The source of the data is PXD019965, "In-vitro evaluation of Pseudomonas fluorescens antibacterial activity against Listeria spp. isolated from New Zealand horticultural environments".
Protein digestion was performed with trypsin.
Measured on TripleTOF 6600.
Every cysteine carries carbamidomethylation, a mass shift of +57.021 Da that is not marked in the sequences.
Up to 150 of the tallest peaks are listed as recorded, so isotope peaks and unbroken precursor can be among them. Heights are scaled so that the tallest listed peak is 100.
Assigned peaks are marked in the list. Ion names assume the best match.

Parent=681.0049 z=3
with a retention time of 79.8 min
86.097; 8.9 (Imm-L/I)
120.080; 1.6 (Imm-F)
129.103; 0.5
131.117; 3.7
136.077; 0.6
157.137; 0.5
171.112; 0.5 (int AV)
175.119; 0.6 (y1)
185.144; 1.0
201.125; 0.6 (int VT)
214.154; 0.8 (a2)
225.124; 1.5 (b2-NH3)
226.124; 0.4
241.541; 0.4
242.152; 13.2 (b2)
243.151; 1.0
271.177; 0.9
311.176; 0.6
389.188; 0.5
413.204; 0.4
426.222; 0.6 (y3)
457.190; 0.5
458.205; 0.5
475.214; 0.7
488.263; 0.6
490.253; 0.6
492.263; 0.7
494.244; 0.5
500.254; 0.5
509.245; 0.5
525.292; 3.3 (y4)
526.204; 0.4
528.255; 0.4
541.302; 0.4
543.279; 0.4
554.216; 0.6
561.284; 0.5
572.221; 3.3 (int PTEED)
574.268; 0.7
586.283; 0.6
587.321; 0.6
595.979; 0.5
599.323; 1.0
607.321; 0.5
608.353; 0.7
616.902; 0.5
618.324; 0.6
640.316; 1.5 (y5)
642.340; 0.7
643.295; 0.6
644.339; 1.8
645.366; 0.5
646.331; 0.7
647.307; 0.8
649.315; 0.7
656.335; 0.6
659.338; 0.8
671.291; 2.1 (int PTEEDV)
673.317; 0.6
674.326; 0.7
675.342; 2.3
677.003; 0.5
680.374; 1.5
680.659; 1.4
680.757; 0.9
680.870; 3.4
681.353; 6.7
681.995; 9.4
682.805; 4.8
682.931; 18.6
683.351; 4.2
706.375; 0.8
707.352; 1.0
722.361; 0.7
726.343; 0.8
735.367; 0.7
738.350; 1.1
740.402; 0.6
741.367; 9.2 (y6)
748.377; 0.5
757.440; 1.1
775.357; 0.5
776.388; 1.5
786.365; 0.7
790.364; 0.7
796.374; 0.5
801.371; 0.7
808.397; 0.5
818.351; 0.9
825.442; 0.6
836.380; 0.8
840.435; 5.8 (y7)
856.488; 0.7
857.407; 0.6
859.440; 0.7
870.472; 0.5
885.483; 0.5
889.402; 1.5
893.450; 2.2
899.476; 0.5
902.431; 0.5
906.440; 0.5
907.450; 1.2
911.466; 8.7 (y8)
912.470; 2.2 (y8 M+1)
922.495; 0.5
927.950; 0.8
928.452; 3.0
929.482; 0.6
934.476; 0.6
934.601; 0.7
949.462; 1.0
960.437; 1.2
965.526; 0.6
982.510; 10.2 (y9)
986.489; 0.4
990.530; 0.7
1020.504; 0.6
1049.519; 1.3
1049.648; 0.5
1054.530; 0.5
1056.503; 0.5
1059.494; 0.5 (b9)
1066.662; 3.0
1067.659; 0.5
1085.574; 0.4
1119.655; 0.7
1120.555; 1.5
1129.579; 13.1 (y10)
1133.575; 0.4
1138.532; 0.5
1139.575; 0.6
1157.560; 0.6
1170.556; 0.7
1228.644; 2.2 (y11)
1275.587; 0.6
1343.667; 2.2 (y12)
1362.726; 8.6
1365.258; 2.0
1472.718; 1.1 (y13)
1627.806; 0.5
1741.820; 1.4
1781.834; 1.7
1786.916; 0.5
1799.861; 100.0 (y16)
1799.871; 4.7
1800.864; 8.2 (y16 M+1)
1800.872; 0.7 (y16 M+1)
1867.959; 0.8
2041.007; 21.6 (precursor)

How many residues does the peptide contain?
The peptide has 18 residues.

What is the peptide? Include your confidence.
LQPTEEDVFAAVTDVHNR (99%)

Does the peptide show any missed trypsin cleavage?
Missed sites: 0.